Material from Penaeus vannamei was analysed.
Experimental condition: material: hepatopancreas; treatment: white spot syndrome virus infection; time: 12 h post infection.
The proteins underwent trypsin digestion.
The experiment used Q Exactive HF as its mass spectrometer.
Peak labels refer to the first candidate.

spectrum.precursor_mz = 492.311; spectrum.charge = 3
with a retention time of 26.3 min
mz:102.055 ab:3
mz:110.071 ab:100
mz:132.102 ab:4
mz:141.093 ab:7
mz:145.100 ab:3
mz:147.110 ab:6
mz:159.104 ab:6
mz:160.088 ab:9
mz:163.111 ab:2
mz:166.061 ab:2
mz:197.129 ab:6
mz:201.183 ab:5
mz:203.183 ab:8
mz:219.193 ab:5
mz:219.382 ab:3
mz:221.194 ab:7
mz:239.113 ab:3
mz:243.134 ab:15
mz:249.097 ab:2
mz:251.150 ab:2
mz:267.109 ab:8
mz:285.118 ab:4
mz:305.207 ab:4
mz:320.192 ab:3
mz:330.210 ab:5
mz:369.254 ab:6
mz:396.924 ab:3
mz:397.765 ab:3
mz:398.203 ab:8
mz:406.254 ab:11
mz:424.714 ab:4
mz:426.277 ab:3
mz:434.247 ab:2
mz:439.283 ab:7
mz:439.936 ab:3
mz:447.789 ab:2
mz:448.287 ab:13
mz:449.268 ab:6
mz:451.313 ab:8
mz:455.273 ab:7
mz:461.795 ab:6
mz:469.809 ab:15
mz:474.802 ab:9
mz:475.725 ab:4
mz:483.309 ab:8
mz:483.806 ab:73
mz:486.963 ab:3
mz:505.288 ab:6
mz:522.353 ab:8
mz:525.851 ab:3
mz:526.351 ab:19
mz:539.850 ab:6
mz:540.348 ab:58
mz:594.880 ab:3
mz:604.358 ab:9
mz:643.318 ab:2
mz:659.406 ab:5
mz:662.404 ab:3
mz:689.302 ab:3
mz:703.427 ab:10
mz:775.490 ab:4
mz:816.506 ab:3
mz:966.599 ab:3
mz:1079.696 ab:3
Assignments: y1 at 451.313, y2 at 522.353, y3 at 659.406, y3++ at 330.210, b1 at 434.247, b2 at 505.288, b3 at 604.358, b4 at 703.427, b5 at 816.506, a1 at 406.254, immonium E at 102.055, immonium H at 110.071
Best match: (itraq8)-EAVVIHAK(itraq8) [near certain]
Chemical formula: C53[13C]14H115N17[15N]2O17 | Bonds covered: 7 of 7 | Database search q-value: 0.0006 | Source protein: Serine/threonine-protein kinase RIO3 (C7M84_024814, A0A3R7MNU0) | Residues the ladder does not order: none